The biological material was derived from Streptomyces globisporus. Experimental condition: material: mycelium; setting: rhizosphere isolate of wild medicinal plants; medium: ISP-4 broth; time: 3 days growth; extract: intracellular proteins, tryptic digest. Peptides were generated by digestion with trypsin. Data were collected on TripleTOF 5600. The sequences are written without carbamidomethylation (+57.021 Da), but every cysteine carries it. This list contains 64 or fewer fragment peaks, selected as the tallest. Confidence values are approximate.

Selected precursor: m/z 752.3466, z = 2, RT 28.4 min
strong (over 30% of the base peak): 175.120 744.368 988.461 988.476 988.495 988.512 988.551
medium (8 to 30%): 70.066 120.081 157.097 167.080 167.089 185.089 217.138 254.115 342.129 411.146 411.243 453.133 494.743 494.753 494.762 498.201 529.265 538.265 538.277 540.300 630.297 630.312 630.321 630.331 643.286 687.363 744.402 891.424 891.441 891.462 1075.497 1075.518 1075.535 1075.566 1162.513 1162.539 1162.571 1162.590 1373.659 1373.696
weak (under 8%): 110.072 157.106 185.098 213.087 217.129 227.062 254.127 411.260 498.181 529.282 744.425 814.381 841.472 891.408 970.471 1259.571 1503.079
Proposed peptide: (ac)-SDPSSPFGFEHVR, 99%
Mods: acetylation on the N-terminus; Elemental formula: C67H94N18O22; Calculated mass: 1502.6790 Da; Matched intensity: 36%; Bonds covered: 9 of 12; Source protein: Cellulose-binding protein (D3105_12140, A0A2U8NKW2)
Fragment ions: 70.07 immonium P, 110.07 immonium H, 120.08 immonium F, 175.12 y1, 227.06 b2-18, 342.13 b3, 411.15 b4-18, 411.24 y3, 494.75 y8^2, 498.18 b5-18, 529.27 y9-18^2, 538.27 y9^2, 630.31 y11^2, 687.36 y5, 744.37 y6, 891.44 y7, 970.47 y8-18, 988.50 y8, 1075.54 y9, 1162.57 y10